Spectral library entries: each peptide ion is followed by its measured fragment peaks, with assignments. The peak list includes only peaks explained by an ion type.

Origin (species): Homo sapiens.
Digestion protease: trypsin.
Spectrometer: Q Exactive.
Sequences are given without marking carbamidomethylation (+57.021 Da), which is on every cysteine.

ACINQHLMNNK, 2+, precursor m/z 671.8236
-----
129.103 12 <y1-18>,
232.076 24 <b2>,
375.198 12 <y3>,
506.243 32 <y4>,
619.324 33 <y5>,
696.326 19 <a6>,
724.323 20 <b6>,
756.383 44 <y6>,
837.401 33 <b7>,
867.408 16 <y7-17>,
884.427 13 <y7>,
968.441 17 <b8>,
981.460 29 <y8-17>,
998.483 100 <y8>,
1111.572 22 <y9>
-----
Chance of being right: 99%